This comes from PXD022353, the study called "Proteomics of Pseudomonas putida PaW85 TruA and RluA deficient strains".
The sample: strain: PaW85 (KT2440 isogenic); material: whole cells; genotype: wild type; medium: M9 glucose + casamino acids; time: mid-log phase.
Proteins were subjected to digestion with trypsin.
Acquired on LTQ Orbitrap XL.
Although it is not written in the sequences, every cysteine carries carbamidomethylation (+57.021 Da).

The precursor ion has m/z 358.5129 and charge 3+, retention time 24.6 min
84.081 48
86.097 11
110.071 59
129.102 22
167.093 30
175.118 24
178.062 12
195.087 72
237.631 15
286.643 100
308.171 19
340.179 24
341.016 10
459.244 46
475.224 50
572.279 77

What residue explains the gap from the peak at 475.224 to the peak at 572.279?
gap=97.055; residue=proline (P); residue mass=97.053

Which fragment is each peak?
175.12 [y1] | 475.22 [y4] | 572.28 [y5] | 286.64 [y5^2+] | 195.09 [b2] | 308.17 [b3] | 167.09 [a2] | 86.10 [imm L/I] | 110.07 [imm H]

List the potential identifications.
GHIGHPGNER
Reliability: almost certain, 99%
Lower-ranked matches: n/a

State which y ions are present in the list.
y1, y4 and y5.

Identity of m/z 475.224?
m/z 475.224, ion y4, the last 4 residues (GNER), charge 1+.

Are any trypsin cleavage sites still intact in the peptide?
No site was missed.

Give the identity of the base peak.
What appears at m/z 286.643 is y5^2+, namely the last 5 residues (PGNER), charge 2+.